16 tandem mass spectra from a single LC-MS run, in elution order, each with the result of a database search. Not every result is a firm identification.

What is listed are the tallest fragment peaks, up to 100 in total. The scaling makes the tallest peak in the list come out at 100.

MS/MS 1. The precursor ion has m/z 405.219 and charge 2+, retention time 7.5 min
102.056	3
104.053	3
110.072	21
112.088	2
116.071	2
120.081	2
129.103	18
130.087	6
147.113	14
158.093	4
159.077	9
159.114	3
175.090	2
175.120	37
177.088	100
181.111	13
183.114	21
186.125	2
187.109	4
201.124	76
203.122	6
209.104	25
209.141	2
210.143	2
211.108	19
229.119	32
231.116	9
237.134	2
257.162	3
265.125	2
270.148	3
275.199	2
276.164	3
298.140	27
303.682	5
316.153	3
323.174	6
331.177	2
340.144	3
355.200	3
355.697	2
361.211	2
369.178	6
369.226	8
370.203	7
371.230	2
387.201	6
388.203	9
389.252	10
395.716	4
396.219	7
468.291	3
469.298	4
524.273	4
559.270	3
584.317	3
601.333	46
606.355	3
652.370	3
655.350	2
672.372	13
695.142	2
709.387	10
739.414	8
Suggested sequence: HAPDTLR
Posterior probability: 0.45
Assigned peaks:
601.333,y5
175.120,y1
209.104,b2
110.072,imm(H)
181.111,a2
672.372,y6
389.252,y3
158.093,y1-NH3
112.088,imm(R-NH3)
655.350,y6-NH3

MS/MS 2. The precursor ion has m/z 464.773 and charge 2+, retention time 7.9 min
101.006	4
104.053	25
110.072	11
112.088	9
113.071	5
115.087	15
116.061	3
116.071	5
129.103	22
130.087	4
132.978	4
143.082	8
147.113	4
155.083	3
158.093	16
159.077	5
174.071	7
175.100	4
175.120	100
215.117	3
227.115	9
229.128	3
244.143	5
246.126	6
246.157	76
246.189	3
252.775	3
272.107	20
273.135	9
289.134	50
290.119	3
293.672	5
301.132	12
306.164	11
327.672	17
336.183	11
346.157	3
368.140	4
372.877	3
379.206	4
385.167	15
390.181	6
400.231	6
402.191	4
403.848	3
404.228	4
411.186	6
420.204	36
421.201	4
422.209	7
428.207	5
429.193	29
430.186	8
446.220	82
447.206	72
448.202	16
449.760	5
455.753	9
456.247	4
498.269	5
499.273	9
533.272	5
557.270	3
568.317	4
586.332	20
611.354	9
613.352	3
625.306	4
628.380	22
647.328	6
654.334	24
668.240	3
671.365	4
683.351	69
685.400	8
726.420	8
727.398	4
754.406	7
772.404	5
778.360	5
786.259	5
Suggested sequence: SRVPGASVR
Posterior probability: 0.35
Assigned peaks:
175.120,y1
586.332,y6
158.093,y1-NH3
227.115,b2-NH3
112.088,imm(R-NH3)
685.400,y7
754.406,b8
244.143,b2
293.672,y6^2
568.317,b6

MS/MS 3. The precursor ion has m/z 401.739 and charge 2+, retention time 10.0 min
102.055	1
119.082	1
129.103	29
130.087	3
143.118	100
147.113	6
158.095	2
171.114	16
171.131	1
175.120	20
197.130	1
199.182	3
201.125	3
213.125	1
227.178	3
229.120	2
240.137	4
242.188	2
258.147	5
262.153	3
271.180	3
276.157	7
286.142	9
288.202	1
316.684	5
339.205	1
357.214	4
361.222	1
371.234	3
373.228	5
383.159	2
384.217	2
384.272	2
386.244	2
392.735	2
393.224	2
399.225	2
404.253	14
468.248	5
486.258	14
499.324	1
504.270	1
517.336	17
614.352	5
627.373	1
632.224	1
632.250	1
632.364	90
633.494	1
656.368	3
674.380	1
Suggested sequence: GIDLKEK
Posterior probability: 0.95
Assigned peaks:
143.118,a2
632.364,y5
129.103,y1-H2O
517.336,y4
171.114,b2
486.258,internal DLKE
404.253,y3
286.142,b3
276.157,y2
147.113,y1
258.147,a3
316.684,y5^2
373.228,y6^2
614.352,y5-H2O
357.214,internal DLK
130.087,y1-NH3
371.234,a4
201.125,internal ID-CO
656.368,b6
229.120,internal ID
242.188,internal LK
392.735,precursor-H2O^2
386.244,y3-H2O
393.224,precursor-NH3^2
399.225,b4
499.324,y4-H2O
102.055,imm(E)

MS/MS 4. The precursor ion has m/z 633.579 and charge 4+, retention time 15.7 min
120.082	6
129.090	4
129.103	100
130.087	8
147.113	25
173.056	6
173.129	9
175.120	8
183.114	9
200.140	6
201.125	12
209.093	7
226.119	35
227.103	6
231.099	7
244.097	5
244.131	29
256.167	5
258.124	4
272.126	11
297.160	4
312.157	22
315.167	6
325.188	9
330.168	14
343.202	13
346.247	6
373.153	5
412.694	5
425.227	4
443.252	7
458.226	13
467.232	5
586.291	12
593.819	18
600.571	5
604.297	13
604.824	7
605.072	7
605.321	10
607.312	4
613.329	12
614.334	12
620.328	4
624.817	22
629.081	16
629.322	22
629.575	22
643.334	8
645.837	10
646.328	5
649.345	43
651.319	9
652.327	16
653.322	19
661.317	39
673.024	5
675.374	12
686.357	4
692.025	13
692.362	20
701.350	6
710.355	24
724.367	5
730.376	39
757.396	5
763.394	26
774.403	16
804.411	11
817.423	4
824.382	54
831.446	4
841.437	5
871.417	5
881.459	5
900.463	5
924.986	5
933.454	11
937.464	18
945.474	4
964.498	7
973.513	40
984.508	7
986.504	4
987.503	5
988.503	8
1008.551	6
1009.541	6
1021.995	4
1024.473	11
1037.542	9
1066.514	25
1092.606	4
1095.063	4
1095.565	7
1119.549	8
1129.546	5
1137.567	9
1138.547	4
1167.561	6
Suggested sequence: not identified

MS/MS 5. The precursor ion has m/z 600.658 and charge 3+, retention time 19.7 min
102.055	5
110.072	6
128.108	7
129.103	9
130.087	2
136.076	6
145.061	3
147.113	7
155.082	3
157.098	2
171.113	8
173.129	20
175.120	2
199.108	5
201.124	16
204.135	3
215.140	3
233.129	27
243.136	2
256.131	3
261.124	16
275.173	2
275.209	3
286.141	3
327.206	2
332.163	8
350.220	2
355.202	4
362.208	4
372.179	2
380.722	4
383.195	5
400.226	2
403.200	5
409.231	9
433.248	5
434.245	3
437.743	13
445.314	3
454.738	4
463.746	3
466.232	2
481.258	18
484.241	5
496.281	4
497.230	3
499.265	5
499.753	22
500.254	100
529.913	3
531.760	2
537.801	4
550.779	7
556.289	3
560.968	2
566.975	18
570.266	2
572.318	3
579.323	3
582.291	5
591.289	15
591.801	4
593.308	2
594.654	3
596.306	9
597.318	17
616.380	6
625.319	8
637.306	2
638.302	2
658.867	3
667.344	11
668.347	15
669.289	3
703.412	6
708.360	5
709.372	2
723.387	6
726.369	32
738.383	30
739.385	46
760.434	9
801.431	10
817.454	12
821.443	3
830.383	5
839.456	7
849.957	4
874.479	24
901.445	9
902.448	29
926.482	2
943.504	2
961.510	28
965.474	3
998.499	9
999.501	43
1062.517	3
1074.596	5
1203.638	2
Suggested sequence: not identified
Part of the spectrum fits: VTPYAAYASAGK (2+, m/z 599.81): y1 147.113, b2 201.124, y2 204.135, y3 275.173, y6 596.306, y7 667.344, y8 738.383, y9 901.445, y10 998.499

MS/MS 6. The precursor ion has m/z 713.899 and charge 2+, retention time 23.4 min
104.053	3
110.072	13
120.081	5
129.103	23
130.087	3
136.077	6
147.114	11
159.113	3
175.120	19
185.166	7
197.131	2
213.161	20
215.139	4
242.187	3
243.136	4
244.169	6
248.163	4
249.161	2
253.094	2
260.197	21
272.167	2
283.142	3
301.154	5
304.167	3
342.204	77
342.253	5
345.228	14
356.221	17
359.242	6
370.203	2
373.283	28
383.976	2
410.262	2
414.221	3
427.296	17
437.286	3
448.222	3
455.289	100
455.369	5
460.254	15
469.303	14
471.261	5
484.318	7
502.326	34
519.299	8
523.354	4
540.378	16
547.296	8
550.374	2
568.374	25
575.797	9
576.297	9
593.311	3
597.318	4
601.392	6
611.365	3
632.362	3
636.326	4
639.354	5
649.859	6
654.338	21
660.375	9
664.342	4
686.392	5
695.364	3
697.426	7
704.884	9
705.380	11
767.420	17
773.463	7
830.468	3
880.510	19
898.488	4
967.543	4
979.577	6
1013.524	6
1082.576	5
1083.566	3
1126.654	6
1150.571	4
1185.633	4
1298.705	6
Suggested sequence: none found

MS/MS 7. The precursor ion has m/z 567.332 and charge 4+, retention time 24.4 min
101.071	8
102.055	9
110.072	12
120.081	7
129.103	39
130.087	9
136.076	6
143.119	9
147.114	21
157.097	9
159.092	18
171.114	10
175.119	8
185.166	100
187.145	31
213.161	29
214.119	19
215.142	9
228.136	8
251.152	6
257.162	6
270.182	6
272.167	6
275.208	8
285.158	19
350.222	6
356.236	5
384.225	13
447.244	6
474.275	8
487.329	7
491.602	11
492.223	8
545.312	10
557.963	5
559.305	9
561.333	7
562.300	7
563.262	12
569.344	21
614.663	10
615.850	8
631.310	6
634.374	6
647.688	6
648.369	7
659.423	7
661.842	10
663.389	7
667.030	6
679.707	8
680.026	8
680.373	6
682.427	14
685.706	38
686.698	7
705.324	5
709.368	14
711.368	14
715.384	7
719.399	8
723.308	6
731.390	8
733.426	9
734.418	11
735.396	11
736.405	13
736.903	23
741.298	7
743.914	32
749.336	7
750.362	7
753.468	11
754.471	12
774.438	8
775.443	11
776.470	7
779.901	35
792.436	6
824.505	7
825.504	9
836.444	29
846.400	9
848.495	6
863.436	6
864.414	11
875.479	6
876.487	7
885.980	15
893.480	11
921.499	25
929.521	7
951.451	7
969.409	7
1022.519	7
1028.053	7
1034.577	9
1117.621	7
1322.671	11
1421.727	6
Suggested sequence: no peptide assigned
Part of the spectrum fits: LVGGVAVIHVGAATETEMKEKK (4+, m/z 567.57): y1 147.114, b2 213.161, b3 270.182, y2 275.208, y5 663.389, y7 893.480, y8 1022.519, y13 1421.727

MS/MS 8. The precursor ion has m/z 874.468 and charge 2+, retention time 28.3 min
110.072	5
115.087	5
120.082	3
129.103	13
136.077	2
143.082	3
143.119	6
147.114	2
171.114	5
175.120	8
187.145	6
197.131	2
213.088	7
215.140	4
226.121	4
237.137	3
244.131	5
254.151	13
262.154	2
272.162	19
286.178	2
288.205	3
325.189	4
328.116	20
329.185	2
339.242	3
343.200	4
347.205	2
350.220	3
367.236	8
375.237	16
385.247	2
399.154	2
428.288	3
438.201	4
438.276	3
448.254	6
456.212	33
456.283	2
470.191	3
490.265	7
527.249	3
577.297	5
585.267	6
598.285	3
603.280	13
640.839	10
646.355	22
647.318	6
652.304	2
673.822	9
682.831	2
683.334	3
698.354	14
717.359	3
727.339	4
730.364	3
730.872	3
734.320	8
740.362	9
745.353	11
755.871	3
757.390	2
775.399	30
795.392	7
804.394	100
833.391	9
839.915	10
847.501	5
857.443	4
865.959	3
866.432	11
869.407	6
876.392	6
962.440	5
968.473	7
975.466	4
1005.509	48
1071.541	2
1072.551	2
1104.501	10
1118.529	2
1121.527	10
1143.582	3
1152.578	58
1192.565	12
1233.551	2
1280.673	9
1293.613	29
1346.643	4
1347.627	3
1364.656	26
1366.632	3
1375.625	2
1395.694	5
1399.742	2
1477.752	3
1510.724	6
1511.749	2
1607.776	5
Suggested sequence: no peptide assigned

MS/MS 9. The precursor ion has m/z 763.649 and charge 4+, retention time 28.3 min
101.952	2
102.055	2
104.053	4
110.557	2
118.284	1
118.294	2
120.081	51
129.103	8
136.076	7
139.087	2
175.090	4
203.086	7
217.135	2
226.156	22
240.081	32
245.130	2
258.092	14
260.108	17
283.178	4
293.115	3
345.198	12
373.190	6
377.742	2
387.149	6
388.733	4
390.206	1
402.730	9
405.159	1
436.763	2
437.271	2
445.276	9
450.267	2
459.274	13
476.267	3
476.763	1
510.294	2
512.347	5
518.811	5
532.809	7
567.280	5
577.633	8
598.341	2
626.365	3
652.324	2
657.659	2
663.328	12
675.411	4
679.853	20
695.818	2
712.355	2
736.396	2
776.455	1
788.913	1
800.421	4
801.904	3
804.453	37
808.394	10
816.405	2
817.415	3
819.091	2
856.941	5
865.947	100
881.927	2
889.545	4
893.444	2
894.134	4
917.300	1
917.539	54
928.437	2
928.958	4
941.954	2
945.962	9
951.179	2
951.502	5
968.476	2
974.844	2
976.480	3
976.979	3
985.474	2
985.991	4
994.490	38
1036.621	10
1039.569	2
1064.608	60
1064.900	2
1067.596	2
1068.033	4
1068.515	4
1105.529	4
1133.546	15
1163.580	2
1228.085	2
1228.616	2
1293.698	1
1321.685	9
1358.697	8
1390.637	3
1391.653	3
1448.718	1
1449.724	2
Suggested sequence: no reliable match

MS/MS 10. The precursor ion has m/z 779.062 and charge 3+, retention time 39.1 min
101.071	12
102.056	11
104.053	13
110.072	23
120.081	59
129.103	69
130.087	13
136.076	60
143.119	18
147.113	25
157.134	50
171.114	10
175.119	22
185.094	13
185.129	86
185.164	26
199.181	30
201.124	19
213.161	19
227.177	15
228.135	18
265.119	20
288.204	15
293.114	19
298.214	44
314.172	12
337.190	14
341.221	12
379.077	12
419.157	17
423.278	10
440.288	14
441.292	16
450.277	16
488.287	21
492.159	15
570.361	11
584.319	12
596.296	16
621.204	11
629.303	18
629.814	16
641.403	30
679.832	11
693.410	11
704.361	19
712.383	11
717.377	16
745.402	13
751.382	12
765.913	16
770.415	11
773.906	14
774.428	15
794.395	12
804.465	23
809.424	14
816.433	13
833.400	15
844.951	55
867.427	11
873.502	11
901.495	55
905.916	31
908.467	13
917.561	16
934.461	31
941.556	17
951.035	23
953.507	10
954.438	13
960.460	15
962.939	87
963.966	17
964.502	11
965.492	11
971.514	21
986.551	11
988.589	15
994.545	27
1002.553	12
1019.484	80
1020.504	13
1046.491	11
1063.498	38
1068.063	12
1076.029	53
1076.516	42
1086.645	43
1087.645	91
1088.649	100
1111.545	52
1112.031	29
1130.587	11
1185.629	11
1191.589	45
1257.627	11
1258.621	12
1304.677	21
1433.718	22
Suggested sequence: no peptide assigned

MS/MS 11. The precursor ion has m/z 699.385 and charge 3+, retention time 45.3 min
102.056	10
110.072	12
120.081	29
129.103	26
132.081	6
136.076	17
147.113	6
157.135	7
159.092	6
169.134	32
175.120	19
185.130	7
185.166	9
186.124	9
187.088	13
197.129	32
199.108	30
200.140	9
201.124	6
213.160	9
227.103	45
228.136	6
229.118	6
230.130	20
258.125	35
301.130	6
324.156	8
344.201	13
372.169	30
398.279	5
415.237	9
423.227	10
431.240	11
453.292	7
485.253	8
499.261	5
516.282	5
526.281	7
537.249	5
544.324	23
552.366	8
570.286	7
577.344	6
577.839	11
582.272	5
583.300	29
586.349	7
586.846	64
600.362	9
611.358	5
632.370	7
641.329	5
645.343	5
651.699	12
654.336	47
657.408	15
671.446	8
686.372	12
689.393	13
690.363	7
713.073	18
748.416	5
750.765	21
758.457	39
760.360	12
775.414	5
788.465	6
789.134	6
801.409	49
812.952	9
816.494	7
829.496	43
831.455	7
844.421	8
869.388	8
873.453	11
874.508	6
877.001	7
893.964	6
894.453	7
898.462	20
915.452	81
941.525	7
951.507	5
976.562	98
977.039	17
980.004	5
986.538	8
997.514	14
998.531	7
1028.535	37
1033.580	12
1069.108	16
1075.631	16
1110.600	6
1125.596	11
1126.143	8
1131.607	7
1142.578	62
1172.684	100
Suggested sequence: RMEAVVPDVILLDIEMPR
Posterior probability: 0.70
Assigned peaks:
372.169,y6-NH3^2
898.462,b8
175.120,y1
997.514,b9
760.360,y6
686.372,b6
873.453,y7
102.056,imm(E)
485.253,y8-NH3^2
986.538,y8
1110.600,b10
645.343,y5
499.261,b9^2
Probable co-eluting peptide: AWNLNFAGGFFR (2+, m/z 700.35): b2 258.125, y4 526.281, y5 583.300, y6 654.336, y7 801.409, y8 915.452, y9 1028.535, y10 1142.578

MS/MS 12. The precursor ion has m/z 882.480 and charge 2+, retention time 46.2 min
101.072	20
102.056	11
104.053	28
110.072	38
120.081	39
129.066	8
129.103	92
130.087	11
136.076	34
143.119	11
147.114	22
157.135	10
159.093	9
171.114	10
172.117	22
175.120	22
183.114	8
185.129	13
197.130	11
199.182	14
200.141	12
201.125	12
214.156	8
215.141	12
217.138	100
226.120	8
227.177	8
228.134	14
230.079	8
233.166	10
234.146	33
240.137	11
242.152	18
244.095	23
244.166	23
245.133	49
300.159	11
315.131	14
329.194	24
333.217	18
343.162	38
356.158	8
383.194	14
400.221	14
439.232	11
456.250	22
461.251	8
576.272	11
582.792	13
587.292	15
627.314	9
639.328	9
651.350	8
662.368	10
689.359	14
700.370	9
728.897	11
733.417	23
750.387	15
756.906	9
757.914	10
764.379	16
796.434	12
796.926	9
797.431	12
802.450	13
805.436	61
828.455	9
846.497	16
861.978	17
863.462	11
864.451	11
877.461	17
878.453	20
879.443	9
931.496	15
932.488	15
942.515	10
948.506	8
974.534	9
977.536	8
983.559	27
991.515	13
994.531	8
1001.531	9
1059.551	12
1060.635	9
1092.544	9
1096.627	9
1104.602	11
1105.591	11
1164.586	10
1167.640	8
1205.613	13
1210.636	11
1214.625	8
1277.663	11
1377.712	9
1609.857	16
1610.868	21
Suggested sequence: not identified

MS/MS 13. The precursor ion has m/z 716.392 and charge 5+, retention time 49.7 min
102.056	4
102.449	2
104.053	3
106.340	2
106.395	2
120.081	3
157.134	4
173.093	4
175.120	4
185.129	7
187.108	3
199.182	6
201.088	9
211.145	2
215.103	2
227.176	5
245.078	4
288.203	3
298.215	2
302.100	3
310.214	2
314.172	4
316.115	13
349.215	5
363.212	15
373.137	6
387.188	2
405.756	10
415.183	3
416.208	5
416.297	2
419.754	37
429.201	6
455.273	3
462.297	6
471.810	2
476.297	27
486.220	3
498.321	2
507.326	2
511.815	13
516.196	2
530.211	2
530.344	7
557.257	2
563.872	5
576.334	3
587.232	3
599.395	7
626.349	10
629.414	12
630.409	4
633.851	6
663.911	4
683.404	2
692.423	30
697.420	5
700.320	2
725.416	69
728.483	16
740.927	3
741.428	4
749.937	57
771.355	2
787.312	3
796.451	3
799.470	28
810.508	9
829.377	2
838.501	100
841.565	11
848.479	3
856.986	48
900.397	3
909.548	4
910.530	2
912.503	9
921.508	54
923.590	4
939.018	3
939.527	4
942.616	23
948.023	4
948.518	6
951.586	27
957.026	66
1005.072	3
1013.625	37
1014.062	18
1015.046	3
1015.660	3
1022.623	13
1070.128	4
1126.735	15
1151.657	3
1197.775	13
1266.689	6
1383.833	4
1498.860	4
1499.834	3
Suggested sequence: no reliable match
Part of the spectrum fits: MQRPLVIIAEDVDGEALATLVVNKLR (4+, m/z 716.66): y1 175.120, y2 288.203, b3 416.208, y3 416.297, y4 530.344, b5 626.349, b6 725.416, y6 728.483, b7 838.501, y7 841.565, y8 942.616, b8 951.586, b9 1022.623, y10 1126.735, b10 1151.657, y11 1197.775, b11 1266.689, y13 1383.833, y14 1498.860

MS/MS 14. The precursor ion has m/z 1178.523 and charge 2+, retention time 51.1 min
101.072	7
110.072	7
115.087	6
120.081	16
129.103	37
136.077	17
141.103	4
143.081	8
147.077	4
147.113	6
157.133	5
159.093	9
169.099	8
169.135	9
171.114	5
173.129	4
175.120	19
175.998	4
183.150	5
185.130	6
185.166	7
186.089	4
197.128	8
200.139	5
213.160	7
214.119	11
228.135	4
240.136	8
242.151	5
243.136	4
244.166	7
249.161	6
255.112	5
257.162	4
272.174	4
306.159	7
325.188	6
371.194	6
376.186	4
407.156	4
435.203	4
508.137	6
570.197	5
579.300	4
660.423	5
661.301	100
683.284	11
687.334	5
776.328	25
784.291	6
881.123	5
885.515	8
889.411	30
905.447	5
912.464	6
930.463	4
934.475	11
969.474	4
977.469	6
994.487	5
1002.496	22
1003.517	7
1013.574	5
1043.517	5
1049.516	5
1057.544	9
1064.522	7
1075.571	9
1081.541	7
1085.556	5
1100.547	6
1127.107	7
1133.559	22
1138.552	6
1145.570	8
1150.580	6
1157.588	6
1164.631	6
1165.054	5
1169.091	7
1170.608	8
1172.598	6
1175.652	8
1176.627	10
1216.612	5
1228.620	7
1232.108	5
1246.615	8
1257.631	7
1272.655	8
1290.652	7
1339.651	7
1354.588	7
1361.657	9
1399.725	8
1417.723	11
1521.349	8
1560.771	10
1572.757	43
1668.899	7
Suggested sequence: none found

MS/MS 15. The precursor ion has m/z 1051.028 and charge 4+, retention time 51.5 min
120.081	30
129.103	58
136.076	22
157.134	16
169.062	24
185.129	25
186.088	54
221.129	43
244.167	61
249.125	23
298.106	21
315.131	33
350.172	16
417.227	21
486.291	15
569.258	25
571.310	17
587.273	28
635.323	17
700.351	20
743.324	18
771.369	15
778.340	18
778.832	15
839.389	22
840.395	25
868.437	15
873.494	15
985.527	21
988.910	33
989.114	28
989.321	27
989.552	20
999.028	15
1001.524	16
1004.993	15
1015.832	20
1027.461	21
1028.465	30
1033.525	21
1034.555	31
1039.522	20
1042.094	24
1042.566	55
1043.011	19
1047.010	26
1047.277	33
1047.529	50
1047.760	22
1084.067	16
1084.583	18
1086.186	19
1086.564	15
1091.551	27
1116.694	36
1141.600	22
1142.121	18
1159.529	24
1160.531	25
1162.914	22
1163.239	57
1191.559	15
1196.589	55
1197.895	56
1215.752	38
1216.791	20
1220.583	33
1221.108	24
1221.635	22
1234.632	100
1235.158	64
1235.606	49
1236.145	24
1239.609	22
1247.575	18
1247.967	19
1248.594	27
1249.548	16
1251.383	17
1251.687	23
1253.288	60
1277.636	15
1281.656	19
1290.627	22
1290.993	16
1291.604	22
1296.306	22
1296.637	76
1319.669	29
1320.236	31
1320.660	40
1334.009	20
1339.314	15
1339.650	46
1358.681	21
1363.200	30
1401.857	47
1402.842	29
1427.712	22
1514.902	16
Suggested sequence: ANEEGLTSQQVAEKYIDTFYEDMDRLNVLRADIEPK
Posterior probability: 0.90
Assigned peaks:
1296.637,y33^3 M+1
244.167,y2
1253.288,y32^3
129.103,y1-H2O
1163.239,y29^3 M+1
1196.589,y30^3
186.088,b2
1339.650,y34^3 M+1
315.131,b3
1220.583,y20^2
120.081,imm(F)
169.062,b2-NH3
136.076,imm(Y)
1296.306,y33^3
1162.914,y29^3
298.106,b3-NH3
1358.681,y22^2
486.291,y4
1339.314,y34^3

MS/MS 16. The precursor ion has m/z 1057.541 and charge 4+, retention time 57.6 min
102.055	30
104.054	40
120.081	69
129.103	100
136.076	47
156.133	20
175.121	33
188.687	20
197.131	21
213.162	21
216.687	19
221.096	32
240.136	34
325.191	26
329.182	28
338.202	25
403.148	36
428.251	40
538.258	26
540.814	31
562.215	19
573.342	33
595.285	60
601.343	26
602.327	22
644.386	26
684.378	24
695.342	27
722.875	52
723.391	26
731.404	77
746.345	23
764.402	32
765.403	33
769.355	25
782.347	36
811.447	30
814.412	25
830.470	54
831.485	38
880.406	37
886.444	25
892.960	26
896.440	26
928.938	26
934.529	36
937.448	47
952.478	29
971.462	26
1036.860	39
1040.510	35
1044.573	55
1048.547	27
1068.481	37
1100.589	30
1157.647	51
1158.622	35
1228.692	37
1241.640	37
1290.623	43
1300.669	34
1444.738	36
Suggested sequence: unidentified

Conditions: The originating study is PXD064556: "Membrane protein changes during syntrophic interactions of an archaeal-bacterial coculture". The study covers Nitratidesulfovibrio vulgaris str. Hildenborough and Methanococcus maripaludis S2. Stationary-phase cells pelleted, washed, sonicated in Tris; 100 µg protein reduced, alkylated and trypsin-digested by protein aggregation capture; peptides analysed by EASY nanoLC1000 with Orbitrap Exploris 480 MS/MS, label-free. Protein cleavage by trypsin. Spectra were acquired by HCD fragmentation; the instrument was Orbitrap Exploris 480.